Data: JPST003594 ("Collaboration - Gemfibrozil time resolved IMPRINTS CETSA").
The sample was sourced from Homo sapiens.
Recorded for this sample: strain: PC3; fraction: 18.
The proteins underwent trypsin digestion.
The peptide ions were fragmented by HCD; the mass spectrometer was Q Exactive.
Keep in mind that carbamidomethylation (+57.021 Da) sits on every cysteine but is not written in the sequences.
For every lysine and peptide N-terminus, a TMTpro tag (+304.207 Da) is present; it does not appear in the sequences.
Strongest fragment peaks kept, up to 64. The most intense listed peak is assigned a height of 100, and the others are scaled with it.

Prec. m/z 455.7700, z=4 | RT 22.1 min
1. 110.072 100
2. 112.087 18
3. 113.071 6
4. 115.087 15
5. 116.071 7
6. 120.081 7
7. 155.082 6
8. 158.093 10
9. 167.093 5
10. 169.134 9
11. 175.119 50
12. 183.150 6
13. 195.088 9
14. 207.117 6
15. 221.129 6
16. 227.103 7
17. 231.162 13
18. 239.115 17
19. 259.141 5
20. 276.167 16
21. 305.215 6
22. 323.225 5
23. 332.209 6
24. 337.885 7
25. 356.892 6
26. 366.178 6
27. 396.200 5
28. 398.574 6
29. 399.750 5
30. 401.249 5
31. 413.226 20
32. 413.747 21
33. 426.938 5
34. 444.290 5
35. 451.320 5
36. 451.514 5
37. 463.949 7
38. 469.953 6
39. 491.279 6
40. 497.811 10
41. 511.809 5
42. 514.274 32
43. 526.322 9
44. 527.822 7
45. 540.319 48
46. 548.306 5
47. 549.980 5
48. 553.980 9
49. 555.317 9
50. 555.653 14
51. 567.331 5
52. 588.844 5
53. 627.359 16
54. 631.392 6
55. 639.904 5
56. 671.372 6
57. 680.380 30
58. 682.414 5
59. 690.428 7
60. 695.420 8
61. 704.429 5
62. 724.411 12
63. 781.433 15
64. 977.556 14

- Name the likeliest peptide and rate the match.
  #1 RPERPVGPLTHTR - 0.99

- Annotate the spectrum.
  110.07 = immonium H, 112.09 = immonium R-NH3, 155.08 = int. GP, 158.09 = y1-NH3, 175.12 = y1, 207.12 = y3++, 227.10 = int. PE, 231.16 = b1++, 239.12 = int. TH, 259.14 = y2-NH3, 276.17 = y2, 305.22 = whole tag, 396.20 = y3-NH3, 398.57 = b8+++, 413.23 = y3, 413.75 = b4-NH3++, 451.51 = prec-NH3++++, 469.95 = b10+++, 511.81 = b6-NH3++, 514.27 = y4, 540.32 = b7-NH3++, 567.33 = y10++, 588.84 = b8-NH3++, 627.36 = y5, 671.37 = y12-H2O++, 680.38 = y12++, 695.42 = b10-H2O++, 704.43 = b10++, 724.41 = y6, 781.43 = y7, 977.56 = y9

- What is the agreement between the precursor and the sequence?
  We calculate m/z 455.7698, so the error is +0.4 ppm.

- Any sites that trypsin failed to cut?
  No.